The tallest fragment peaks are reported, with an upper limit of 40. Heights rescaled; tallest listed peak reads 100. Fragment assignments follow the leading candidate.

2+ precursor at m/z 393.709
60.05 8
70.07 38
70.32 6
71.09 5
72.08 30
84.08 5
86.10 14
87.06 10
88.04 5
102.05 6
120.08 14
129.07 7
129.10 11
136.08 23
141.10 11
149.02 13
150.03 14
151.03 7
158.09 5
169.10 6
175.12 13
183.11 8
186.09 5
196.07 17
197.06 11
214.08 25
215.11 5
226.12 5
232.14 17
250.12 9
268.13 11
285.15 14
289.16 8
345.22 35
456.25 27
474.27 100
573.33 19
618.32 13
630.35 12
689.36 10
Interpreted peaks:
* 72.08 = imm. V
* 86.10 = imm. L/I
* 87.06 = imm. N
* 102.05 = imm. E
* 129.07 = a1+
* 158.09 = y1-NH3+
* 175.12 = y1+
* 186.09 = a2+
* 196.07 = b2-H2O+
* 197.06 = b2-NH3+
* 214.08 = b2+
* 215.11 = y2-NH3+
* 232.14 = y2+
* 285.15 = a3+
* 345.22 = y3+
* 456.25 = y4-H2O+
* 474.27 = y4+
* 573.33 = y5+
* 630.35 = y6+
Best hit: (+42.01)-NGVELGR [0.90]
PTMs: acetylation on the N-terminus | Chemical formula: C32H55N11O12 | Theoretical neutral mass: 785.4032 Da | Intensity explained: 62% | Bonds covered: 6 of 6 | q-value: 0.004 | Taxon: Flavobacterium johnsoniae | Order not fixed by the main ion series: none

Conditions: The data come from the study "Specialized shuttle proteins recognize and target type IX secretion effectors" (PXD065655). The biological source of the sample is Flavobacterium johnsoniae. Conditions of this sample: strain: CJ1827 (streptomycin-resistant derivative of ATCC 17061); material: cell lysate; medium: Casitone Yeast Extract (CYE); extract: anti-GFP co-immunoprecipitation after DSSO cross-linking. Digestion protease: trypsin. Data were collected on Q Exactive Plus. Multiply charged fragments may be listed at their singly charged m/z, since the data were charge-deconvoluted.